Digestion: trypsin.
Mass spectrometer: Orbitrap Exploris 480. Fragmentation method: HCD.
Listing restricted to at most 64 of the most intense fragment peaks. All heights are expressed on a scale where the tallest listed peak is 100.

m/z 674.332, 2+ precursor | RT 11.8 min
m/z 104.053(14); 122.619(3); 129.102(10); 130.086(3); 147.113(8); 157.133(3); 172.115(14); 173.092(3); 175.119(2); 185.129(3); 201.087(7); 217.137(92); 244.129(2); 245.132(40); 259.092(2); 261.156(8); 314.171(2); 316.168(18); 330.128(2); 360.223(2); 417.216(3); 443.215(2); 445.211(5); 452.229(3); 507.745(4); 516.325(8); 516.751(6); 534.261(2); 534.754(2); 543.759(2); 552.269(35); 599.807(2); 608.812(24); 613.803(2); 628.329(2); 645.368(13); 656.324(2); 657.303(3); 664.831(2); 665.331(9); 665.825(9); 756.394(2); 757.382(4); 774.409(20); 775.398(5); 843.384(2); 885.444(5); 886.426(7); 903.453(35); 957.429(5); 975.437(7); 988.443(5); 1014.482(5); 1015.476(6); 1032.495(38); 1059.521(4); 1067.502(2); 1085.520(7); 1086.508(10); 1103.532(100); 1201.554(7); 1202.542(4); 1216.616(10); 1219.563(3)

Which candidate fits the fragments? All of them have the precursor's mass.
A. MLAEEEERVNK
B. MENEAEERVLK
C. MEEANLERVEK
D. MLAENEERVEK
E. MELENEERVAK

(A)
b and y ions that find a matching peak: 19 for A, 4 for B, 4 for C, 13 for D and 4 for E.

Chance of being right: 99%
Assigned peaks:
y9 1103.532
a2 217.137
b2 245.132
y8 1032.495
y7 903.453
y9++ 552.269
y10++ 608.812
y6 774.409
b3 316.168
immonium M 104.053
y5 645.368
y9-NH3 1086.508
y10 1216.616
y1-H2O 129.102
prec-H2O++ 665.331
prec-NH3++ 665.825
y2 261.156
y1 147.113
y4 516.325
b10 1201.554
int AE 201.087
y9-H2O 1085.520
y7-NH3 886.426
y8++ 516.751
y8-NH3 1015.476
y8-H2O 1014.482
b8 988.443
y7-H2O 885.444
b4 445.211
y6-NH3 757.382
y8-H2O++ 507.745
int LA 185.129
y7++ 452.229
int AE-CO 173.092
y1-NH3 130.086
a4 417.216
int LA-CO 157.133
y10-H2O++ 599.807
y2-NH3 244.129
int LAE 314.171
int AEE 330.128
y9-NH3++ 543.759
y3 360.223
int EE 259.092
int LAEE 443.215
y6-H2O 756.394